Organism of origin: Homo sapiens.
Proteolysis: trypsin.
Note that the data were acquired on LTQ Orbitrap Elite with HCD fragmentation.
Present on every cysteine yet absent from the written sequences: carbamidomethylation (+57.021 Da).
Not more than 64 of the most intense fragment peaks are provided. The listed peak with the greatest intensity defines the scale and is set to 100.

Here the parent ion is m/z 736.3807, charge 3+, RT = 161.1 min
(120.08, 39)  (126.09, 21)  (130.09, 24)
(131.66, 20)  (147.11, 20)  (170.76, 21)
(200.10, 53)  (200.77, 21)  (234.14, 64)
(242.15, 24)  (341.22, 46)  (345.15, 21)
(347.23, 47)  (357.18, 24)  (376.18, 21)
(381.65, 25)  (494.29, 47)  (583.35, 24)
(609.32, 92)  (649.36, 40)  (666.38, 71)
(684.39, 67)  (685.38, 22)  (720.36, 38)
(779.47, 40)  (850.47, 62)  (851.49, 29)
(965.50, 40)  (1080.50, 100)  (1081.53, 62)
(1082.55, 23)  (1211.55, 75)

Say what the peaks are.
y9: 1080.50
y5: 609.32
y10: 1211.55
b6-H2O: 666.38
b6: 684.39
y2: 234.14
y7: 850.47
int. AQ: 200.10
y3: 347.23
y4: 494.29
b3: 341.22
b7-H2O: 779.47
y8: 965.50
imm F: 120.08
y6-NH3: 720.36
b8-NH3: 851.49
y1-NH3: 130.09
int. DLQ: 357.18
b2: 242.15
b5: 583.35
int. DFL: 376.18
y1: 147.11

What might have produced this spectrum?
QLVLETLAQMDDLQDFLSK - secure

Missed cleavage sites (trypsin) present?
Zero missed sites.

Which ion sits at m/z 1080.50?
m/z 1080.50 is y9: the last 9 residues (DDLQDFLSK), charge 1+.

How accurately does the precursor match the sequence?
The calculated m/z comes out at 736.3803, for an error of +0.5 ppm.